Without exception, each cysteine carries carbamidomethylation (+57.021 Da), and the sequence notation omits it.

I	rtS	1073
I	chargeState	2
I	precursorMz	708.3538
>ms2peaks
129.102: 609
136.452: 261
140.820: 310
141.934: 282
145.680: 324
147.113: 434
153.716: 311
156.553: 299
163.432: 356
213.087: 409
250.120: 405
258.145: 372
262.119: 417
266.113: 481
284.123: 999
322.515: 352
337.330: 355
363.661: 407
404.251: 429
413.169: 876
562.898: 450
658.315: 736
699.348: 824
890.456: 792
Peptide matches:
  (+26)-EGAELNKEDKEK	probable, 85%
Share of listed intensity explained: 54% | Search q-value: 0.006 | From protein: Peptidyl-dipeptidase Dcp (Fjoh_1608, A5FJI3) | Residues: 151-162 | Protein's organism: Flavobacterium johnsoniae | Residues whose order the peaks leave open: E1-G2, N6-D9, K10-E11
Assignments: 129.102 y1-H2O | 147.113 y1 | 213.087 b2 | 258.145 y2-H2O | 266.113 b3-H2O | 284.123 b3 | 404.251 y3 | 413.169 b4 | 699.348 prec-H2O^2 | 890.456 y7

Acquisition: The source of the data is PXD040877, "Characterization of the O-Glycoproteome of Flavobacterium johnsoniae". The sample originates from Flavobacterium johnsoniae UW101. Sample details: strain: UW101; extract: SDS-PAGE gel bands, trypsin digest. Digested with trypsin. MS used: Orbitrap Fusion Lumos.